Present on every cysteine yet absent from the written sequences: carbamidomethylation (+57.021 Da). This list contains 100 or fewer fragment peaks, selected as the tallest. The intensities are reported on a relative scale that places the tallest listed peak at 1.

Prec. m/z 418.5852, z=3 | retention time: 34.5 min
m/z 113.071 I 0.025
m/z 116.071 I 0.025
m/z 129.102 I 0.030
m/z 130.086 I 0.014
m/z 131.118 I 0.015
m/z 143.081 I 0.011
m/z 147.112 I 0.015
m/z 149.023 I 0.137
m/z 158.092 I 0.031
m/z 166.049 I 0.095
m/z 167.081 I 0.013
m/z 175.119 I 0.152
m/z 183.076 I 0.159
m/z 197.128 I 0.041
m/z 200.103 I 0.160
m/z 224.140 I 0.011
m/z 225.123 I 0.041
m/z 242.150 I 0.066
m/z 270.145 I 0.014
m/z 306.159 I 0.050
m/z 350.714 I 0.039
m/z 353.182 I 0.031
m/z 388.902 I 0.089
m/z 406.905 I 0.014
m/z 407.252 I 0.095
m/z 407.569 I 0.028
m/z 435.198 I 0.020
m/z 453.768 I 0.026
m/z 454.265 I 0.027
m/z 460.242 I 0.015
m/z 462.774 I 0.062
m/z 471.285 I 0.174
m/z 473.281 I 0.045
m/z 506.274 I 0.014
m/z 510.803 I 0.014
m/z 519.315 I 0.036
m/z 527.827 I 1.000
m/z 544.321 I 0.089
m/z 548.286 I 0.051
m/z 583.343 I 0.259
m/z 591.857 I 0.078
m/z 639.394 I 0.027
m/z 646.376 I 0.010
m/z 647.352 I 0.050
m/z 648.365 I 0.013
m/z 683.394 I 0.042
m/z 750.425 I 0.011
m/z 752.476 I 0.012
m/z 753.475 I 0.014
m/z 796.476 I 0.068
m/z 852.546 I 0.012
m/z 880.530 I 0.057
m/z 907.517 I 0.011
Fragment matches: 175.119: y(1), 473.281: y(4), 544.321: y(5), 350.714: y(6)²⁺, 407.252: y(7)²⁺, 471.285: y(8)²⁺, 527.827: y(9)²⁺, 591.857: y(10)²⁺, 200.103: b(2), 158.092: y(1)-NH3, 683.394: y(6)-NH3, 796.476: y(7)-NH3, 462.774: y(8)-NH3²⁺, 519.315: y(9)-NH3²⁺, 583.343: y(10)-NH3²⁺, 183.076: b(2)-NH3, 242.150: int. QL
Shortlist:
1. AQLQLRAGLQR	very strong, 99%
Modifications: none
Calculated mass: 1252.7364 Da
Protein match: Transmembrane protein 171 (TMEM171, Q8WVE6)
Organism: Homo sapiens
Order taken from the database: G8-Q10

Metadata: The sample originates from Homo sapiens. Protease for the digest: trypsin. Precursors were fragmented using HCD.